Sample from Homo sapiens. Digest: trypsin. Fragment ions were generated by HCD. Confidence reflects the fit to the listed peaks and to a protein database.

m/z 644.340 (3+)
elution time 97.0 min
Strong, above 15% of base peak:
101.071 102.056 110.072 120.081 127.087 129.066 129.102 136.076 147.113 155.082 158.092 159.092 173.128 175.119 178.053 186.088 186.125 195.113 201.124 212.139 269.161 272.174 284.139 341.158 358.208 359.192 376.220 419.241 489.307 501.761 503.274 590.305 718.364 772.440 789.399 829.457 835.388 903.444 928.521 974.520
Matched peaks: 101.07 -> imm Q, 120.08 -> imm F, 127.09 -> int(GP-CO), 129.10 -> y1-H2O+, 147.11 -> y1+, 155.08 -> int(GP), 158.09 -> int(AN-CO), 159.09 -> imm W, 186.09 -> int(AN), 284.14 -> int(PW), 341.16 -> int(GPW), 358.21 -> y3-H2O+, 359.19 -> y3-NH3+, 376.22 -> y3+, 489.31 -> y4+, 501.76 -> b9++, 503.27 -> b4+, 590.31 -> b5+, 718.36 -> b6+, 772.44 -> y6+, 789.40 -> b7+, 829.46 -> y7+, 903.44 -> b8+, 928.52 -> y8+
Potential peptides:
1. RQFASQANVVGPWIQTK at M+1: good
PTMs: none; Share of listed intensity explained: 63%; Cleavages seen: 11 of 16; Protein match: Alpha-actinin-4 (ACTN4, O43707); Location: 652-668; Measured neutral mass: 1929.998 Da (M+1 peak)